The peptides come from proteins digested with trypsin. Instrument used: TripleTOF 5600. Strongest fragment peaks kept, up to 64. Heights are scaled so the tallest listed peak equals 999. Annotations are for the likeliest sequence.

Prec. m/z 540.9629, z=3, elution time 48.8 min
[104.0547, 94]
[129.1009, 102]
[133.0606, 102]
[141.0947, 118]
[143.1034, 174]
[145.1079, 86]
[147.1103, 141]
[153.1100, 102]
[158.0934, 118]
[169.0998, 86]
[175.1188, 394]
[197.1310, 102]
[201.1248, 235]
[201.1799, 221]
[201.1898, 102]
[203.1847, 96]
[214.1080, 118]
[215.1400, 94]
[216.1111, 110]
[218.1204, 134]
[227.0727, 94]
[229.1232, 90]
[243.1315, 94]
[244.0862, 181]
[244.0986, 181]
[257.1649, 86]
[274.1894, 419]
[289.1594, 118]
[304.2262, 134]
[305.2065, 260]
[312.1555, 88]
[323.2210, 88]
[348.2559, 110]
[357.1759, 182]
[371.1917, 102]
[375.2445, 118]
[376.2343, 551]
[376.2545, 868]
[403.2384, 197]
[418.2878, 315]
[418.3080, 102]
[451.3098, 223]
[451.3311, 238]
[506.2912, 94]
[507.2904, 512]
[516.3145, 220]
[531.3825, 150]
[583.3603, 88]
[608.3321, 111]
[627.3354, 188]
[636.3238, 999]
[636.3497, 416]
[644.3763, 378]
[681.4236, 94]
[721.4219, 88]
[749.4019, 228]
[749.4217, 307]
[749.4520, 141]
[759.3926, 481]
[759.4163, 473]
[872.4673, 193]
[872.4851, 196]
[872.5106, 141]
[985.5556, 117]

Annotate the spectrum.
| m/z | ion |
|---|---|
| 175.1188 | y1+ |
| 274.1894 | y2+ |
| 516.3145 | y4+ |
| 644.3763 | y5+ |
| 759.3926 | y6+ |
| 872.4851 | y7+ |
| 985.5556 | y8+ |
| 376.2545 | b1+ |
| 507.2904 | b2+ |
| 636.3238 | b3+ |
| 749.4217 | b4+ |
| 158.0934 | y1-NH3+ |
| 257.1649 | y2-NH3+ |
| 627.3354 | y5-NH3+ |
| 371.1917 | y6-H2O++ |
| 348.2559 | a1+ |
| 608.3321 | a3+ |
| 721.4219 | a4+ |
| 357.1759 | int IDQ |
| 104.0547 | M immonium |

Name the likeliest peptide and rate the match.
[iTRAQ8plex]-AMELIDQLEVR, 99%

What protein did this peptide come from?
anthranilate synthase (Ahy_B09g099660, A0A444XUC6), residues 473 to 483; number of other genes with the same peptide: 1.